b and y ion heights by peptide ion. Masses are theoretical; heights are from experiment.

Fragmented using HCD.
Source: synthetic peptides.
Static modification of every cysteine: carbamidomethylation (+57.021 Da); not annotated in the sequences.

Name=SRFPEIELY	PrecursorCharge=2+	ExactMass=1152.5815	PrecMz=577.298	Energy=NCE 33
#MZ Height Ion
182.081 0.33 y(1)
244.140 0.03 b(2)
295.165 0.17 y(2)
309.156 0.02 b(5)²⁺
365.698 0.02 b(6)²⁺
391.209 0.03 b(3)
430.219 0.04 b(7)²⁺
486.761 0.01 b(8)²⁺
617.304 0.27 b(5)
730.388 0.24 b(6)
859.431 1.00 b(7)
972.515 0.20 b(8)

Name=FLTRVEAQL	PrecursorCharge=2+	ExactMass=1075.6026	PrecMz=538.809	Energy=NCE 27
#MZ Height Ion
132.102 0.28 y(1)
260.160 0.11 y(2)
261.160 0.29 b(2)
331.198 0.04 y(3)
362.207 0.02 b(3)
373.713 0.06 b(6)²⁺
408.732 0.07 y(7)²⁺
409.232 0.15 b(7)²⁺
473.261 0.20 b(8)²⁺
518.309 0.08 b(4)
617.377 0.11 b(5)
715.410 0.04 y(6)
746.420 0.59 b(6)
816.457 0.60 y(7)
817.457 1.00 b(7)
929.541 0.07 y(8)
945.515 0.72 b(8)

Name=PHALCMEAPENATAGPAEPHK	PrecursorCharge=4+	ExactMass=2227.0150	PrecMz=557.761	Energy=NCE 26
#MZ Height Ion
147.113 0.04 y(1)
191.116 0.01 y(3)²⁺
235.119 0.08 b(2)
284.172 0.02 y(2)
290.139 0.09 b(5)²⁺
306.156 0.05 b(3)
339.682 0.12 y(6)²⁺
355.659 0.05 b(6)²⁺
368.193 0.10 y(7)²⁺
381.224 0.15 y(3)
403.711 0.02 y(8)²⁺
419.240 0.08 b(4)
420.181 0.29 b(7)²⁺
440.218 0.59 y(13)³⁺
454.235 0.04 y(9)²⁺
455.699 0.14 b(8)²⁺
463.897 0.09 y(14)³⁺
489.754 0.02 y(10)²⁺
510.267 0.02 y(4)
546.775 0.06 y(11)²⁺
568.747 0.02 b(10)²⁺
579.271 0.29 b(5)
581.304 0.05 y(5)
611.297 0.06 y(12)²⁺
625.768 0.01 b(11)²⁺
659.823 1.00 y(13)²⁺
665.308 0.02 y(19)³⁺
678.357 0.12 y(6)
695.341 0.29 y(14)²⁺
710.311 0.17 b(6)
735.378 0.17 y(7)
759.863 0.05 y(15)²⁺
806.416 0.10 y(8)
825.383 0.03 y(16)²⁺
839.354 0.20 b(7)
907.463 0.06 y(9)
910.391 0.20 b(8)
978.500 0.02 y(10)
1092.543 0.03 y(11)

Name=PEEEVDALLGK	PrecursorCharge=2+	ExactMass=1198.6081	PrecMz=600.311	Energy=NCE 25
#MZ Height Ion
147.113 0.38 y(1)
204.134 0.41 y(2)
227.103 0.98 b(2)
317.218 0.21 y(3)
356.145 0.32 b(3)
430.302 0.08 y(4)
485.188 0.17 b(4)
501.340 0.20 y(5)
584.256 0.13 b(5)
616.366 0.25 y(6)
699.283 0.12 b(6)
715.435 0.22 y(7)
844.477 0.31 y(8)
883.404 0.19 b(8)
973.520 1.00 y(9)
1102.563 0.41 y(10)

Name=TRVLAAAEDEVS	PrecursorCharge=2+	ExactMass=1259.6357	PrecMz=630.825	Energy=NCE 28
#MZ Height Ion
106.050 0.02 y(1)
205.118 0.23 y(2)
258.156 0.02 b(2)
306.695 0.01 b(6)²⁺
334.161 0.01 y(3)
342.214 0.03 b(7)²⁺
357.224 0.02 b(3)
406.735 0.06 b(8)²⁺
449.188 0.01 y(4)
464.248 0.21 b(9)²⁺
470.309 0.09 b(4)
528.770 0.24 b(10)²⁺
541.346 0.12 b(5)
578.304 0.03 b(11)²⁺
612.383 0.21 b(6)
649.268 0.01 y(6)
683.420 0.21 b(7)
720.305 0.01 y(7)
791.342 0.01 y(8)
812.462 0.22 b(8)
927.489 0.25 b(9)
1056.532 1.00 b(10)
1155.600 0.02 b(11)

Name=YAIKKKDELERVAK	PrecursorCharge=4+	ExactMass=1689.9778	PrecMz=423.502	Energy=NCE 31
#MZ Height Ion
147.113 0.22 y(1)
218.150 0.06 y(2)
235.108 0.16 b(2)
237.163 0.02 y(4)²⁺
301.685 0.02 y(5)²⁺
317.218 0.01 y(3)
358.227 0.08 y(6)²⁺
363.208 0.03 y(9)³⁺
366.742 0.03 b(6)²⁺
405.907 0.04 y(10)³⁺
422.748 0.12 y(7)²⁺
424.255 0.12 b(7)²⁺
448.605 0.26 y(11)³⁺
458.930 0.05 b(11)³⁺
473.319 0.03 y(4)
480.261 0.17 y(8)²⁺
486.300 0.55 y(12)³⁺
491.952 0.01 b(12)³⁺
509.979 1.00 y(13)³⁺
515.631 0.05 b(13)³⁺
544.309 0.20 y(9)²⁺
545.319 0.04 b(9)²⁺
602.362 0.09 y(5)
608.356 0.45 y(10)²⁺
672.404 0.36 y(11)²⁺
715.446 0.06 y(6)
728.946 0.02 y(12)²⁺
844.489 0.05 y(7)
959.516 0.08 y(8)
1087.611 0.03 y(9)

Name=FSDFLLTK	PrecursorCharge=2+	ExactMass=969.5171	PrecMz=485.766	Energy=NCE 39
#MZ Height Ion
147.113 0.25 y(1)
235.108 0.32 b(2)
248.160 0.65 y(2)
350.135 1.00 b(3)
361.245 0.43 y(3)
474.329 0.15 y(4)
497.203 0.01 b(4)
621.397 0.16 y(5)
736.424 0.13 y(6)
823.456 0.20 y(7)

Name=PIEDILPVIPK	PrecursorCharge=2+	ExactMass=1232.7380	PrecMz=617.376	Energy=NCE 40
#MZ Height Ion
147.113 0.45 y(1)
211.144 0.62 b(2)
244.166 1.00 y(2)
340.187 0.18 b(3)
357.250 0.09 y(3)
455.214 0.45 b(4)
553.371 0.12 y(5)
568.298 0.22 b(5)
681.382 0.14 b(6)
778.435 0.04 b(7)
1023.608 0.04 y(9)

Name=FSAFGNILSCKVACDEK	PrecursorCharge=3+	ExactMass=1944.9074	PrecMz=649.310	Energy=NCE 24
#MZ Height Ion
147.113 0.09 y(1)
235.108 0.34 b(2)
276.155 0.08 y(2)
306.145 0.09 b(3)
425.210 0.07 y(7)²⁺
453.213 0.03 b(4)
548.742 0.09 y(9)²⁺
661.826 0.04 y(11)²⁺
718.847 0.06 y(12)²⁺
747.358 0.57 y(13)²⁺
820.892 0.55 y(14)²⁺
856.411 1.00 y(15)²⁺
899.927 0.53 y(16)²⁺
900.408 0.52 b(16)²⁺
1096.476 0.04 y(9)

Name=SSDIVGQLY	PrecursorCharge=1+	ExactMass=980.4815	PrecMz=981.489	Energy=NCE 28
#MZ Height Ion
182.081 0.14 y(1)
290.098 0.65 b(3)
295.165 0.30 y(2)
403.182 1.00 b(4)
423.224 0.08 y(3)
480.245 0.06 y(4)
502.251 0.62 b(5)
559.272 0.15 b(6)
579.314 0.13 y(5)
687.331 0.48 b(7)
800.415 0.47 b(8)

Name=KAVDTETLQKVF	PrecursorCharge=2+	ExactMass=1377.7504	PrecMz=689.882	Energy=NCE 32
#MZ Height Ion
166.086 0.13 y(1)
200.139 0.13 b(2)
265.155 0.20 y(2)
299.208 0.20 b(3)
368.224 0.03 y(6)²⁺
373.190 0.04 b(7)²⁺
393.250 0.28 y(3)
414.235 0.25 b(4)
493.761 0.02 b(9)²⁺
515.282 0.08 b(5)
521.308 0.06 y(4)
557.809 0.05 b(10)²⁺
607.343 0.81 b(11)²⁺
644.325 0.23 b(6)
735.440 0.04 y(6)
745.373 0.46 b(7)
858.457 0.70 b(8)
864.483 0.03 y(7)
965.530 0.07 y(8)
986.515 1.00 b(9)
1080.557 0.08 y(9)
1114.610 0.17 b(10)
1179.626 0.06 y(10)
1250.663 0.05 y(11)

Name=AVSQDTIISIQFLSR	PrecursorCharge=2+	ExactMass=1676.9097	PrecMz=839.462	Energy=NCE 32
#MZ Height Ion
171.113 0.18 b(2)
175.119 0.07 y(1)
258.145 0.03 b(3)
262.151 0.09 y(2)
375.235 0.05 y(3)
386.203 0.02 b(4)
501.230 0.05 b(5)
522.303 0.12 y(4)
602.278 0.06 b(6)
650.362 0.21 y(5)
715.362 0.03 b(7)
763.446 0.16 y(6)
828.446 0.01 b(8)
850.478 0.84 y(7)
963.562 1.00 y(8)
1076.646 0.34 y(9)
1177.694 0.33 y(10)
1292.721 0.35 y(11)
1420.779 0.05 y(12)
1507.812 0.11 y(13)